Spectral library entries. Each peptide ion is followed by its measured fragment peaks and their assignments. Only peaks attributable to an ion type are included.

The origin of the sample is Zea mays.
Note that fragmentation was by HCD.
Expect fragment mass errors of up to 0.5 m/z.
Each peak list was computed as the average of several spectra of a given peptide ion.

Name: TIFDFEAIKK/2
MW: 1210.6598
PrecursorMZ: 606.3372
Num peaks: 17
147.20 38 y1
187.24 999 a2
215.21 158 b2
257.26 23 y2-H2O
275.27 83 y2
388.40 38 y3
459.42 59 y4
499.37 75 y8++
556.06 22 y9++
588.47 46 y5
735.53 135 y6
736.58 36 y6 isotope
850.55 152 y7
851.54 42 y7 isotope
979.62 22 y8-H2O
997.64 526 y8
998.61 164 y8 isotope
Certainty: 99%

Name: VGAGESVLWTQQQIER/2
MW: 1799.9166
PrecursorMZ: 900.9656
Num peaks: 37
175.15 96 y1
228.20 34 b3
257.21 31 a4
285.21 36 b4
287.20 43 y2-NH3
304.24 66 y2
386.25 39 a5
396.26 80 b5-H2O
414.27 62 b5
417.33 63 y3
483.30 85 b6-H2O
501.34 65 b6
527.38 39 y4-H2O
545.40 84 y4
572.35 56 a7
582.39 77 b7-H2O
600.45 52 b7
673.42 109 y5
674.50 46 y5 isotope
695.50 64 b8-H2O
713.52 35 b8
784.50 40 y6-NH3
801.49 191 y6
802.50 57 y6 isotope
885.58 32 y7-NH3
1070.65 39 y8-H2O
1071.62 66 y8-NH3
1088.63 999 y8
1089.60 350 y8 isotope
1184.68 37 y9-NH3
1201.72 811 y9
1202.69 383 y9 isotope
1300.76 185 y10
1301.78 96 y10 isotope
1387.82 265 y11
1388.83 158 y11 isotope
1573.91 31 y13
Certainty: 99%

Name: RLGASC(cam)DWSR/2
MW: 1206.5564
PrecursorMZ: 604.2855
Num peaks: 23
157.14 123 y1-H2O
159.08 171 imm. W
175.12 272 y1
244.24 48 y2-H2O
245.21 89 y2-NH3
262.30 64 y2
430.32 82 y3-H2O
448.30 739 y3
449.33 117 y3 isotope
468.38 52 b5-NH3
485.41 54 b5
563.25 44 y4
743.42 234 b7-NH3
760.47 999 b7
761.45 257 b7 isotope
810.40 45 y6
938.47 165 y8
939.54 43 y8 isotope
946.49 115 b8
1005.59 61 a9
1033.42 84 b9
1051.53 250 y9
1052.58 85 y9 isotope
Certainty: 99%

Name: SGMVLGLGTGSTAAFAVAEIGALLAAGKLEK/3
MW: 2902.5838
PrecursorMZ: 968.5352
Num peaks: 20
120.10 698 imm. F
129.18 467 y1-H2O
276.16 631 y2 or b3
357.16 330 b4-H2O
375.21 655 b4
389.17 565 y3
645.44 394 y6
716.41 377 y7
829.53 458 y8
962.54 324 precursor-H2O+++
1013.60 302 y10
1070.60 545 y11
1094.67 384 b24++
1123.87 999 y24++
1183.63 294 y12
1265.25 454 y27++
1312.82 323 y13
1313.85 318 y13 isotope
1383.94 591 y14
1482.83 295 y15
Certainty: 99%